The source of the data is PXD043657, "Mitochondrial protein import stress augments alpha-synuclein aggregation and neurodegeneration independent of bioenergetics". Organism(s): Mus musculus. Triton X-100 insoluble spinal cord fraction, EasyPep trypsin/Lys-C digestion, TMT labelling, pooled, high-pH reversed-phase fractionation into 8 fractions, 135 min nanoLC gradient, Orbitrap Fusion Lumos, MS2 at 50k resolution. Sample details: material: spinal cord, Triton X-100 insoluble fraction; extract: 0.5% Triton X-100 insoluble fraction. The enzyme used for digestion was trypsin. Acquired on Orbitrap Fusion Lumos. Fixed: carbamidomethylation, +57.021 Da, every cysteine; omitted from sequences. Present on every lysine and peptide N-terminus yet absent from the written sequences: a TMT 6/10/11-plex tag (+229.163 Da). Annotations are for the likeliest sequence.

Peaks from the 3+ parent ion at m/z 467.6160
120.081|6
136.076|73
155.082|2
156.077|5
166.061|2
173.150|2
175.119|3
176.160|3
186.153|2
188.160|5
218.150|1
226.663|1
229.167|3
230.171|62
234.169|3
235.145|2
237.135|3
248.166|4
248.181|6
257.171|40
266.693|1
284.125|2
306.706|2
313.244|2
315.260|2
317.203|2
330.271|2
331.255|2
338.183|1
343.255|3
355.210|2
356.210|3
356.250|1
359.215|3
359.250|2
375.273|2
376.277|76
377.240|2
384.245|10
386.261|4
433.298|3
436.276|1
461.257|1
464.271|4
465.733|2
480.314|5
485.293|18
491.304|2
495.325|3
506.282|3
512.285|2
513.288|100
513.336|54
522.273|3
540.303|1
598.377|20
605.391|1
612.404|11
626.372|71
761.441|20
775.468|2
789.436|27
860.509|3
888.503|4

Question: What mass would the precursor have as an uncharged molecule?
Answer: By the relation M = (m/z − 1.00728) × 3, M is 1399.826 Da.

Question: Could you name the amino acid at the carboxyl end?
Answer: Lysine, written K.

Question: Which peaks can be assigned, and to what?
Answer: 136.076 is Y immonium, 230.171 is cleaved tag, 237.135 is VH internal, 257.171 is y_2++, 306.706 is y_3++, 356.250 is a_2+, 359.250 is y_1-NH3+, 376.277 is y_1+, 384.245 is b_2+, 485.293 is a_3+, 495.325 is y_2-H2O+, 513.288 is b_3+, 513.336 is y_2+, 598.377 is a_4+, 612.404 is y_3+, 626.372 is b_4+, 761.441 is a_5+, 775.468 is y_4+, 789.436 is b_5+, 860.509 is a_6+, 888.503 is b_6+

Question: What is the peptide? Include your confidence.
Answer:
* PGELYVHK	almost certain

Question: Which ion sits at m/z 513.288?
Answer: At m/z 513.288 the ion is b_3+, which denotes the first 3 residues (PGE), charge 1+.

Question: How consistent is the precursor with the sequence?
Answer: Theoretical m/z = 467.6149, thus error = +2.3 ppm.

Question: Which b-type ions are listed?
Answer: b2, b3, b4, b5 and b6.

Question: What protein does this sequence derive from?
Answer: NAD(P) transhydrogenase, mitochondrial (Nnt, Q61941), residues 359 to 366.